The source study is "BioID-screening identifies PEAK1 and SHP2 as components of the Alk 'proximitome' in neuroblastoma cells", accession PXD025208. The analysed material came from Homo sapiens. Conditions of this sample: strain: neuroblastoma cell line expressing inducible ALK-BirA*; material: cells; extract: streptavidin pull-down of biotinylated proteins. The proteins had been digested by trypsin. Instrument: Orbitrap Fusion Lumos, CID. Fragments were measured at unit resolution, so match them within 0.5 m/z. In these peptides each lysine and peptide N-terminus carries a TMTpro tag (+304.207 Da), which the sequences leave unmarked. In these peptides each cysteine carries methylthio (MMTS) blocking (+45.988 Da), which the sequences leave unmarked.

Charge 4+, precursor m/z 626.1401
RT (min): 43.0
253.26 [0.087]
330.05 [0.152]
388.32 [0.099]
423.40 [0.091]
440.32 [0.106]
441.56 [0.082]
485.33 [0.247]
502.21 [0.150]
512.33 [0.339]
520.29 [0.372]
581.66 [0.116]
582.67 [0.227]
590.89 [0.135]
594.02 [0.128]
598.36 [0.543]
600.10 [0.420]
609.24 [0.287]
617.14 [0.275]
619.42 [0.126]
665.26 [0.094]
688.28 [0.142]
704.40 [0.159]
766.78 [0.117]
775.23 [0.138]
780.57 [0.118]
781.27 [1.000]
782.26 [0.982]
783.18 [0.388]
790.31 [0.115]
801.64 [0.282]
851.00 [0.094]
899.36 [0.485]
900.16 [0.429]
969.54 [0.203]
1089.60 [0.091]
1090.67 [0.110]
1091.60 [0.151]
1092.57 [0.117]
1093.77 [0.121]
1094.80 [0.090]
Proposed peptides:
#1 SQPSPVTVKPKPPAR (0.99)
Modifications: only the fixed ones; Molecular formula: C95[13C]21H196N24[15N]6O29; Bonds covered: 7 of 14; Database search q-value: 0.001; Residues whose order the peaks leave open: S1-Q2, T7-K9, P10-K11, P12-R15
Marked peaks: y4 = 440.32, y6^2+ = 485.33, b2-H2O = 502.21, b2 = 520.29, y11^3+ = 600.10, b3 = 617.14, b11^3+ = 688.28, b4 = 704.40, b9^2+ = 766.78, y9^2+ = 801.64, y10^2+ = 851.00, y11^2+ = 899.36, y6 = 969.54